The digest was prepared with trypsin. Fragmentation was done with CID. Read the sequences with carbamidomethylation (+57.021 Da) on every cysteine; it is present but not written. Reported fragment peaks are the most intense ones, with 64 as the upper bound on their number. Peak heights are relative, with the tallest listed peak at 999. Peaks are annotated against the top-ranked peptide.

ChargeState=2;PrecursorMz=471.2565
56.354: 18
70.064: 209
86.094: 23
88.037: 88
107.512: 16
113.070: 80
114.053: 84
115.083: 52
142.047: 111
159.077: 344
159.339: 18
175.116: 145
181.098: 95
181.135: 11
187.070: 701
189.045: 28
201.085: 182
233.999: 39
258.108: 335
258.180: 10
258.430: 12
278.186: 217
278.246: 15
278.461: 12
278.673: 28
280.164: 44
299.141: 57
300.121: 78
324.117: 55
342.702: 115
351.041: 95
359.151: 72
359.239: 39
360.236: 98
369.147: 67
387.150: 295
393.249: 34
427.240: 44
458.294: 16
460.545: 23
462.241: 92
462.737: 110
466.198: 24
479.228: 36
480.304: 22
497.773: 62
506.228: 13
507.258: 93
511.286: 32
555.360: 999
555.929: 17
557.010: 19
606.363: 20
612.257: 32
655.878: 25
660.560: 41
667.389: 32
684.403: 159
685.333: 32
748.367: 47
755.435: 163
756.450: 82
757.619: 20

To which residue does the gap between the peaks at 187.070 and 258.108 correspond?
The observed gap, 71.038, agrees with the residue mass of alanine (A), 71.037.

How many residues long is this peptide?
9 residues in total.

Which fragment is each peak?
ion	m/z
immonium P	70.06
a2	159.08
y1	175.12
b2	187.07
internal AE	201.09
b3	258.11
y5 2+	278.19
y6 2+	342.70
y3	359.24
b4	387.15
p-NH3 2+	462.74
b5-H2O	466.20
y5	555.36
y6	684.40
y7	755.44

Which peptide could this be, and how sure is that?
DAAEPVLAR - secure, 99%

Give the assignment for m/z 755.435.
The signal at m/z 755.435 corresponds to y7, namely the last 7 residues (AEPVLAR), charge 1+.

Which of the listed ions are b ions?
b2, b3 and b4.

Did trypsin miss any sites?
Zero.